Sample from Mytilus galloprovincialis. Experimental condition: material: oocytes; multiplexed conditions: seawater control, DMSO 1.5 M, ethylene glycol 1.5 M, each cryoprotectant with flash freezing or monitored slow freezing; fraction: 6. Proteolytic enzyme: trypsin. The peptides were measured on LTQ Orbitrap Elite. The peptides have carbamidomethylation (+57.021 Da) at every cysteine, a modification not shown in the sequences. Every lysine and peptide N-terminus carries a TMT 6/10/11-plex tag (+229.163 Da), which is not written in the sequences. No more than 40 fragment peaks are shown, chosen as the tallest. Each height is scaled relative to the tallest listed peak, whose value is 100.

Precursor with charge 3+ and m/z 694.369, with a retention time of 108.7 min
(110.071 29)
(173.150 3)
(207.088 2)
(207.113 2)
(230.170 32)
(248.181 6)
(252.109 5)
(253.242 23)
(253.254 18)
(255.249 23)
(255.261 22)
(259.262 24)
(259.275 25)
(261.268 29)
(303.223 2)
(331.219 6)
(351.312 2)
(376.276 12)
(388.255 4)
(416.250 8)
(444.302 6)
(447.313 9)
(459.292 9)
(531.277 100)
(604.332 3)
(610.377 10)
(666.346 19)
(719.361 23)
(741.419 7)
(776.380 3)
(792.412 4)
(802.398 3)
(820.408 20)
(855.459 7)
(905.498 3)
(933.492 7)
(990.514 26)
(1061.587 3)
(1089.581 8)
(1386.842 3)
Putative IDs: {"TICDTIGVHNMYAK": "99%"}
Calculated monoisotopic mass: 2080.0851 Da
Intensity explained: 40%
Bonds covered: 13 of 13
Source protein: Small ribosomal subunit protein uS5m (MGAL_10B046863, A0A8B6FHW0)
Position in protein: 274-287
Taxon: Mytilus galloprovincialis
Order not shown by the fragments: none
Labelled peaks: 110.071 is immonium H, 230.170 is cleaved tag, 303.223 is a1, 331.219 is b1, 376.276 is y1, 444.302 is b2, 447.313 is y2, 604.332 is b3, 610.377 is y3, 719.361 is b4, 741.419 is y4, 792.412 is a5, 802.398 is b5-H2O, 820.408 is b5, 855.459 is y5, 905.498 is a6, 933.492 is b6, 990.514 is b7, 1061.587 is a8, 1089.581 is b8